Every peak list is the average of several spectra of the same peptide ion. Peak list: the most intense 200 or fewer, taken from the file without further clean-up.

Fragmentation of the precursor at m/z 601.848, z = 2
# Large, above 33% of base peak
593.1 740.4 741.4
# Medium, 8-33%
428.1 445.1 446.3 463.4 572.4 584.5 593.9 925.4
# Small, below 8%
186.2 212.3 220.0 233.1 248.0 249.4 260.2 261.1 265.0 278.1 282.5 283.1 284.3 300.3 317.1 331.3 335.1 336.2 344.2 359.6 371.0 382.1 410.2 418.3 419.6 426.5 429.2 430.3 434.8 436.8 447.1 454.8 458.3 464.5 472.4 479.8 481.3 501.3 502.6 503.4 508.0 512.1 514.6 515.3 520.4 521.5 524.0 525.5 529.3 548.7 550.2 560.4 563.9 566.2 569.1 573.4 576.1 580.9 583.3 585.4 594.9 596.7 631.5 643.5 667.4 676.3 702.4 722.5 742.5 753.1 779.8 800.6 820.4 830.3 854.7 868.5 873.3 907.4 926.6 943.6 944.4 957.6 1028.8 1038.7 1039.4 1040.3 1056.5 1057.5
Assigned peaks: 331.3 = y(3)+ +AIK, 501.3 = y(5)+ +GI, 572.4 = y(6)+ +A, 643.5 = y(7)+ +A, 740.4 = y(8)+ +P, 868.5 = y(9)+ +K, 434.8 = y(9)++, 278.1 = b(2)+ +YN, 335.1 = b(3)+ +G, 943.6 = b(10)+, 1056.5 = b(11)+ +I, 261.1 = b(2)-NH3+, 317.1 = b(3)-H2O+, 445.1 = b(4)-H2O+, 463.4 = b(4)+ or y(10)++, 925.4 = b(10)-H2O+ or y(10)+, 593.1 = precursor-H2O++, 573.4 = y(6)+ M+1, 741.4 = y(8)+ M+1, 944.4 = b(10)+ M+1, 1057.5 = b(11)+ M+1
Candidates, best first:
* YNGKPAAGIAIK (prob. 99%)
Mods: none; Molecular formula: C55H91N15O15; Calculated mass: 1201.6819 Da; Intensity explained: 62%; Protein's organism: Escherichia coli; Residues the ladder does not order: Y1-N2, G8-I9

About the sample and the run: Sampled organism(s): Escherichia coli. These are CID spectra. Fragments were measured at unit resolution, so match them within 0.5 m/z.